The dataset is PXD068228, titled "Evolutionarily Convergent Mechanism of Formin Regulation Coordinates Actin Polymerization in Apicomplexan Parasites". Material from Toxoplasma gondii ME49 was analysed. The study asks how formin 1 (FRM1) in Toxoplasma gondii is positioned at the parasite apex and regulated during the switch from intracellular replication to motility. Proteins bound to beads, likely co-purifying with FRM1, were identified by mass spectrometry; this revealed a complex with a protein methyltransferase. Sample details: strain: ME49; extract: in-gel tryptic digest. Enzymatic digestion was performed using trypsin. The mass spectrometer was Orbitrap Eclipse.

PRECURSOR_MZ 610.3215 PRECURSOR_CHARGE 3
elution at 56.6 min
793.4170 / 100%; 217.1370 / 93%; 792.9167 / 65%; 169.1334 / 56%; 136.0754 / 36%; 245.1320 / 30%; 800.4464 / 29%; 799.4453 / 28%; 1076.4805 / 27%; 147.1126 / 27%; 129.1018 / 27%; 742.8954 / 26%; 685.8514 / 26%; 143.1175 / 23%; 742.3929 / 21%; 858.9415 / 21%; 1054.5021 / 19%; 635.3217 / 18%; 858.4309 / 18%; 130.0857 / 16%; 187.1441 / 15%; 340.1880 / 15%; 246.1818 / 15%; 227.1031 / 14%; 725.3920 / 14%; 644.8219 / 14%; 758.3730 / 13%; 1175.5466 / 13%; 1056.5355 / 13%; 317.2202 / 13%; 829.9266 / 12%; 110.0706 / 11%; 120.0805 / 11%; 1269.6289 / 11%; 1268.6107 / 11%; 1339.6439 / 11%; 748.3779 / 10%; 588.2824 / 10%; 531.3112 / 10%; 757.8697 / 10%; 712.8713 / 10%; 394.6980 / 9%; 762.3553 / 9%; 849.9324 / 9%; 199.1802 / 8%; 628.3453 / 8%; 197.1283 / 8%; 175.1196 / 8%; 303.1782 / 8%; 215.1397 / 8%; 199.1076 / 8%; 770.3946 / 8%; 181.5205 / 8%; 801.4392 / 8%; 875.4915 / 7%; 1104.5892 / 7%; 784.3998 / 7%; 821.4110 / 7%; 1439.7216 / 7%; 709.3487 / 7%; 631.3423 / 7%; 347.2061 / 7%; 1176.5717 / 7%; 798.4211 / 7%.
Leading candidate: IMTLTGRPSPEDVDAVK (prob. 0.99)
Molecular formula: C78H133N21O27S; Calculated monoisotopic mass: 1827.9400 Da; Precursor error: +1.4 ppm; Cleavages seen: 10 of 16; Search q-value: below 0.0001; Protein match: Mitogen-activated protein kinase (TGME49_233010, S8GK09); Residues: 233-249; Precursor neutral mass: 1827.943 Da; Stretches of unproven order: G6-R7, P8-D12, V13-D14
Fragment matches:
- y1-H2O, 129.1018
- y1-NH3, 130.0857
- y1, 147.1126
- a2, 217.1370
- b2, 245.1320
- y2, 246.1818
- y3, 317.2202
- y5, 531.3112
- y12++, 635.3217
- y13++, 685.8514
- y14++, 742.3929
- y14++ M+1, 742.8954
- y15-NH3++, 784.3998
- y15++, 792.9167
- y15++ M+1, 793.4170
- y16-NH3++, 849.9324
- y16++, 858.4309
- y10, 1056.5355
- y12, 1269.6289
Apparently also in the isolation window: MLAPEIVGQEHYDTAR (3+, m/z 610.63): y1 175.1196, y3 347.2061, y6 762.3553, y9 1076.4805, y10 1175.5466